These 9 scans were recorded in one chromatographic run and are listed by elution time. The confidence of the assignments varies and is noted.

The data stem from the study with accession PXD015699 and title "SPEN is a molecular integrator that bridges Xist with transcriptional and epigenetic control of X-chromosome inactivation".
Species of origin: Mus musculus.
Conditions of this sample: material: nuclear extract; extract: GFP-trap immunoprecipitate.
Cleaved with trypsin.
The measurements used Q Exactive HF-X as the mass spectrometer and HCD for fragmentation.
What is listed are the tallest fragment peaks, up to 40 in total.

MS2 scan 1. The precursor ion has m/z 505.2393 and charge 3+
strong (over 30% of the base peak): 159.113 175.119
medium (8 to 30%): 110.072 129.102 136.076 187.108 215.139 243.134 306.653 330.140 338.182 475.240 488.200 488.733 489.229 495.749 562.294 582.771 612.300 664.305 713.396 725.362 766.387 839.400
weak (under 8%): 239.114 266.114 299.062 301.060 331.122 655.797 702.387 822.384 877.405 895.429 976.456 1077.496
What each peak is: 175.119 -> y1 +R; 562.294 -> y5; 725.362 -> y6 +Y; 839.400 -> y7 +N; 976.456 -> y8 +H; 488.733 -> y8^2; 582.771 -> y10^2 +ST; 664.305 -> y11^2 +Y; 187.108 -> b2 +SV; 655.797 -> y11-NH3^2; 159.113 -> a2; 239.114 -> internal TH; 110.072 -> imm(H); 136.076 -> imm(Y)
Sequences that fit:
* SVYSTHNYGTTQR (secure, 99%)
Molecular formula: C64H96N20O23 | Explained intensity: 61% | Bond coverage: 7 of 12 | Organism: Mus musculus

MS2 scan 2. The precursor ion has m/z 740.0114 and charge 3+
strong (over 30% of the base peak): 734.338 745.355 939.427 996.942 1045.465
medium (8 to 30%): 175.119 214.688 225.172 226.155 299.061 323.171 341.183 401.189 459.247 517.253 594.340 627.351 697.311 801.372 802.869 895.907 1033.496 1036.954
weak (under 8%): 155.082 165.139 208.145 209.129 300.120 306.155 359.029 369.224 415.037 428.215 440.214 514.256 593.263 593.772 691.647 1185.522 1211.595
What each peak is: 175.119 -> y1 +R; 459.247 -> y3 +HF; 440.214 -> y7^2; 1033.496 -> y9 +PG; 517.253 -> y9^2; 745.355 -> y13^2; 802.869 -> y14^2 +D; 895.907 -> y15^2 +W; 939.427 -> y16^2 +S; 996.942 -> y17^2 +D; 1045.465 -> y18^2 +P; 697.311 -> y18^3; 226.155 -> b2 +KP; 341.183 -> b3 +D; 428.215 -> b4 +S; 1185.522 -> b10; 593.263 -> b10^2; 1036.954 -> y18-NH3^2; 208.145 -> b2-H2O; 209.129 -> b2-NH3; 323.171 -> b3-H2O; 734.338 -> prec-NH3^3; 155.082 -> internal PG; 300.120 -> internal PDS
Sequences that fit:
* KPDSWDGNREPGPGHEHFR (secure, 99%)
Molecular formula: C96H136N32O30 | Explained intensity: 80% | Bond coverage: 10 of 18 | Organism: Mus musculus

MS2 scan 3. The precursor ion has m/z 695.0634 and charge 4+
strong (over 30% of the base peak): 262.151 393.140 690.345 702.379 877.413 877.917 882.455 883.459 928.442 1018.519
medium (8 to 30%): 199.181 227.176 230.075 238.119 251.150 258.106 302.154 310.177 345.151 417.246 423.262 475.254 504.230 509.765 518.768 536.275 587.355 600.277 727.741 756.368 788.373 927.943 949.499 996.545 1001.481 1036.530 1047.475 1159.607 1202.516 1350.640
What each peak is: 262.151 -> y2 +SR; 788.373 -> y12^2; 1202.516 -> b10
Sequences that fit:
* VKHEMDFDAEWLFENHDEKDSR (uncertain, 60%)

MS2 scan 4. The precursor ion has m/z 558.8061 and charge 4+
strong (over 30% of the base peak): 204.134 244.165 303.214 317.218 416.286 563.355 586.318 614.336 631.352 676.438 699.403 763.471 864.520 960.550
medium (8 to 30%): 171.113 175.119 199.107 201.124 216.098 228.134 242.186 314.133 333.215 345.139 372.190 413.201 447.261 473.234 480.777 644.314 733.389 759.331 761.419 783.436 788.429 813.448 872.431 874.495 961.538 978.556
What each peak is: 303.214 -> y2 +RK; 761.419 -> y6; 874.495 -> y7 +I; 759.331 -> b6-H2O; 872.431 -> b7-H2O
Sequences that fit:
* EQERAYIVQLQIEDLTRK (uncertain, 60%)
Probable second peptide in the scan: LKESGAINTSLFVLGK (3+), giving 204.134 -> y2; 242.186 -> b2; 317.218 -> y3; 416.286 -> y4; 563.355 -> y5; 586.318 -> b6; 676.438 -> y6; 699.403 -> b7; 763.471 -> y7; 813.448 -> b8; 864.520 -> y8; 978.556 -> y9

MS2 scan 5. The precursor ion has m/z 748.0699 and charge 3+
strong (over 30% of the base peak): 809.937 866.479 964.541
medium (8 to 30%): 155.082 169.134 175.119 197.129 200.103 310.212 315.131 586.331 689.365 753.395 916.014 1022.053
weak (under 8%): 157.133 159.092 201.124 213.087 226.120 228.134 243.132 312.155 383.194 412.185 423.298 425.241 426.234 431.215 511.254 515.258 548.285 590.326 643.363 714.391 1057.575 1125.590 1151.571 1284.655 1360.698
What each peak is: 175.119 -> y1 +R; 689.365 -> y12^2; 753.395 -> y13^2 +Q; 809.937 -> y14^2 +L; 866.479 -> y15^2 +L; 916.014 -> y16^2 +V; 964.541 -> y17^2 +P; 1022.053 -> y18^2 +D; 1057.575 -> y19^2 +A; 200.103 -> b3 +GAA; 315.131 -> b4 +D; 412.185 -> b5 +P; 511.254 -> b6 +V; 1360.698 -> y12-NH3; 169.134 -> internal PV-CO; 197.129 -> internal PV; 201.124 -> internal SL; 213.087 -> internal DP; 228.134 -> internal QV; 310.212 -> internal PVL; 312.155 -> internal DPV; 383.194 -> internal ADPV; 423.298 -> internal PVLL; 425.241 -> internal DPVL
Sequences that fit:
* GAADPVLLQTQVQEGFGSLRR (probable, 90%)
Molecular formula: C97H160N30O31 | Explained intensity: 82% | Bond coverage: 9 of 20 | Organism: Mus musculus

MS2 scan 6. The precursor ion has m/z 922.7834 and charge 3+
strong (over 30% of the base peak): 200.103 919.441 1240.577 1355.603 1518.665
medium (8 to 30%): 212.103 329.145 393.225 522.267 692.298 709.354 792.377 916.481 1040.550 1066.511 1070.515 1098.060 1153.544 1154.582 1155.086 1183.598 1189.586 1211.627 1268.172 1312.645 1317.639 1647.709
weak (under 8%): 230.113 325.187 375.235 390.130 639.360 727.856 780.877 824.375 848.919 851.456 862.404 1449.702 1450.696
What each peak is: 709.354 -> y5; 824.375 -> y6 +D; 1070.515 -> y8 +FV; 1183.598 -> y9 +I; 1312.645 -> y10 +E; 1449.702 -> y11 +H; 692.298 -> b6; 862.404 -> b8 +GL; 1189.586 -> b11 +VID; 1317.639 -> b12 +Q; 727.856 -> b13^2 +H; 792.377 -> b14^2 +E; 848.919 -> b15^2 +I; 780.877 -> y12-NH3^2; 1450.696 -> y11 M+1
Sequences that fit:
* AYRDADGLVIDQHEIFVDYELER (probable, 90%)
Molecular formula: C123H184N32O41 | Explained intensity: 25% | Bond coverage: 9 of 22 | Organism: Mus musculus

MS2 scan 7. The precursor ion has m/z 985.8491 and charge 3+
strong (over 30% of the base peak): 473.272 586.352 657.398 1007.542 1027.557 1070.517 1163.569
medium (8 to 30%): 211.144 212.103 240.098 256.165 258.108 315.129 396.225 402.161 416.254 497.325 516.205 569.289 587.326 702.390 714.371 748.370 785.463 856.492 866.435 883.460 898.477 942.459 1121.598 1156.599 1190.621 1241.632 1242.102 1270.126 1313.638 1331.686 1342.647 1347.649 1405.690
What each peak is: 416.254 -> y3 +LQR; 702.390 -> y11^2; 1007.542 -> y17^2; 1121.598 -> y19^2 +LD; 714.371 -> b6; 942.459 -> b8 +LD; 1405.690 -> b13-H2O
Sequences that fit:
* VYSVQHLDPQGAQELLEFTIRDLQR (uncertain, 60%)

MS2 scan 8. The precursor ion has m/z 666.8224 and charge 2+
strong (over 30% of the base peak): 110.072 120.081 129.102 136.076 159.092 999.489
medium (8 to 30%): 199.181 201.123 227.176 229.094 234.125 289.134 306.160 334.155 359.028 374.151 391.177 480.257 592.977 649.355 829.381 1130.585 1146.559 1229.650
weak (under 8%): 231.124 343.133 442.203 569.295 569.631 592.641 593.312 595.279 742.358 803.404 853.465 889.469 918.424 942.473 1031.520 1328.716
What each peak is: 480.257 -> y4; 595.279 -> y5 +D; 742.358 -> y6 +F; 829.381 -> y7 +S; 942.473 -> y8 +I; 999.489 -> y9 +G; 1146.559 -> y10 +F; 334.155 -> b2 +WF; 391.177 -> b3 +G; 306.160 -> a2; 201.123 -> internal IS; 120.081 -> imm(F); 159.092 -> imm(W)
Sequences that fit:
* WFGISFDTFGR (secure, 99%)
Molecular formula: C65H85N15O16 | Explained intensity: 43% | Bond coverage: 7 of 10 | Organism: Mus musculus

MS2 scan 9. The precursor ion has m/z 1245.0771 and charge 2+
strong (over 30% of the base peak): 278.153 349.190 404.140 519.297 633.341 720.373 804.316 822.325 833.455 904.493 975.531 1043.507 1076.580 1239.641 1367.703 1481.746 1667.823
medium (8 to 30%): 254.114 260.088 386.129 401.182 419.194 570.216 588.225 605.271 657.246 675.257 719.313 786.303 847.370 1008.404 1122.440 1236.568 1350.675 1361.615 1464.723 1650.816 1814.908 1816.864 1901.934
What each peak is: 278.153 -> y2 +MK; 349.190 -> y3 +A; 519.297 -> y5 +GL; 633.341 -> y6 +N; 720.373 -> y7 +S; 833.455 -> y8 +L; 904.493 -> y9 +A; 975.531 -> y10 +A; 1076.580 -> y11 +T; 1239.641 -> y12 +Y; 1367.703 -> y13 +Q; 1481.746 -> y14 +N; 1667.823 -> y15 +W; 1814.908 -> y16 +F; 1901.934 -> y17 +S; 1043.507 -> y19^2 +PS; 404.140 -> b5; 588.225 -> b7 +PS; 675.257 -> b8 +S; 822.325 -> b9 +F; 1008.404 -> b10 +W; 1122.440 -> b11 +N; 1350.675 -> y13-NH3; 1464.723 -> y14-NH3; 1650.816 -> y15-NH3; 386.129 -> b5-H2O; 570.216 -> b7-H2O; 657.246 -> b8-H2O; 804.316 -> b9-H2O; 1236.568 -> prec-NH3^2; 260.088 -> internal SGD; 419.194 -> internal PSSF; 605.271 -> internal PSSFW; 719.313 -> internal PSSFWN
Sequences that fit:
* SGSGDPSSFWNQYTAALSNGLAMK (secure, 99%)
Molecular formula: C108H161N29O37S | Explained intensity: 93% | Bond coverage: 16 of 23 | Organism: Mus musculus